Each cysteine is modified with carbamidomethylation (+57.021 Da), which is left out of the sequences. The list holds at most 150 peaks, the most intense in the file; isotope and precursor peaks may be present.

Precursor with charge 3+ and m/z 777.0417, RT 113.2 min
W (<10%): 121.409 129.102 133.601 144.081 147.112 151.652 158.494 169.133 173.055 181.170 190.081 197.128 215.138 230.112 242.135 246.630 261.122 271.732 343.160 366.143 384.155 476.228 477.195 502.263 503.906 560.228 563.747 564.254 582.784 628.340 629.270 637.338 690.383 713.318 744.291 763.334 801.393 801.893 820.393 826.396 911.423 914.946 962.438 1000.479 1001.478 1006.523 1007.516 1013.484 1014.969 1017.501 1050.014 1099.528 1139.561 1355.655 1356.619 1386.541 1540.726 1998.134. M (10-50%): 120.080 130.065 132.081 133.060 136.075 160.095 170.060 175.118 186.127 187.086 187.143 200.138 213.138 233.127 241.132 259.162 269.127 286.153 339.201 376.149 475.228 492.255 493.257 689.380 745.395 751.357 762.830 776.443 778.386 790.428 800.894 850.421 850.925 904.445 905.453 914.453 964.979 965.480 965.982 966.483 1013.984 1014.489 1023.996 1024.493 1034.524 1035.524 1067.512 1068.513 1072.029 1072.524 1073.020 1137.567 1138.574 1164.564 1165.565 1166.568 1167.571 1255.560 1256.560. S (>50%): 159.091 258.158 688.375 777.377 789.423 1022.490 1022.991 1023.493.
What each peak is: nothing assigned
Leading candidate: unassigned
Observed mass: 2328.103 Da

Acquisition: The analysed material came from Mus musculus. Sample conditions: strain: C57BL/6J; material: quadriceps muscle; extract: multiplexed kinase inhibitor bead enrichment. The digestion used trypsin. Mass spectrometer: Q Exactive HF. Fragmentation method: HCD.